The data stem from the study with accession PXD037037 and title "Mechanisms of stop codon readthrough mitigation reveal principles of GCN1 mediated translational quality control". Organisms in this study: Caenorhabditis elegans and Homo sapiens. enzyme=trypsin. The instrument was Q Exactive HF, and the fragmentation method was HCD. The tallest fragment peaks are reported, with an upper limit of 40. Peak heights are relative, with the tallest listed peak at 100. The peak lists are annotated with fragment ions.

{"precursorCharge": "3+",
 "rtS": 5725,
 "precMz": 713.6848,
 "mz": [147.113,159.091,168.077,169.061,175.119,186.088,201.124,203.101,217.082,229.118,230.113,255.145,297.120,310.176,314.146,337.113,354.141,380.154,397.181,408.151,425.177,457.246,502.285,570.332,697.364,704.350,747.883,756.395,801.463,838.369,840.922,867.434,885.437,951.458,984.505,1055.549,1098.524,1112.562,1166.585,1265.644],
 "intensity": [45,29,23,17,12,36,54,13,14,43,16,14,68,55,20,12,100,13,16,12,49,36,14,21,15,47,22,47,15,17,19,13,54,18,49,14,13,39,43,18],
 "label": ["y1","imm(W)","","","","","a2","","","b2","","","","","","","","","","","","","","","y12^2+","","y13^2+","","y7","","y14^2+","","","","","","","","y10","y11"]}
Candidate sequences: {"VETEWTQVSYDEGRQALK": "strong"}
Molecular formula: C93H143N25O33
Monoisotopic mass: 2138.0280 Da
Intensity explained: 26%
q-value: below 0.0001
Taxon: Caenorhabditis elegans
Neutral mass: 2138.033 Da
Residues the ladder does not order: V1-E2, T3-E4, S9-D11, E12-L17